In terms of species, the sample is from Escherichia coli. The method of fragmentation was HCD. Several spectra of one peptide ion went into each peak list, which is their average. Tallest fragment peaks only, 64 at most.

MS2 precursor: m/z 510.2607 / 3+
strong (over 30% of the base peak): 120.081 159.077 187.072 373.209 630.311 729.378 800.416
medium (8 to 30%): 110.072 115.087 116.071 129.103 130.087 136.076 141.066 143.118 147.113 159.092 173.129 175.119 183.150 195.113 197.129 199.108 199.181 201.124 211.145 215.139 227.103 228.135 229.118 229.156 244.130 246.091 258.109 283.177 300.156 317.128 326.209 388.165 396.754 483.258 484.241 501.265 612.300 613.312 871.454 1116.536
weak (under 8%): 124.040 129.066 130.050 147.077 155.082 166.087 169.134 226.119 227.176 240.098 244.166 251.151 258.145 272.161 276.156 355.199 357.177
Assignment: GEILGGMAAVEQPEK (very strong, 99%)
Modified residues: none | Molecular formula: C65H109N17O23S | Theoretical neutral mass: 1527.7603 Da | Intensity explained: 57% | Cleavages seen: 9 of 14 | Order not shown by the fragments: G1-E2, G5-M7, A8-V10
Fragment assignments:
  147.113 y(1)
  276.156 y(2)
  373.209 y(3)
  501.265 y(4)
  630.311 y(5)
  871.454 y(8)
  1116.536 y(11)
  187.072 b(2)
  300.156 b(3)
  129.103 y(1)-H2O
  130.087 y(1)-NH3
  258.145 y(2)-H2O
  355.199 y(3)-H2O
  483.258 y(4)-H2O
  484.241 y(4)-NH3
  612.300 y(5)-H2O
  159.077 a(2)
  272.161 a(3)
  199.108 internal PE-CO
  199.181 internal IL-CO
  201.124 internal VE-CO
  226.119 internal QP
  227.103 internal PE
  227.176 internal IL
  228.135 internal LGG
  229.118 internal VE
  240.098 internal EQ-H2O
  246.091 internal GGM
  258.109 internal EQ
  317.128 internal GGMA
  357.177 internal VEQ
  613.312 y(5)-H2O M+1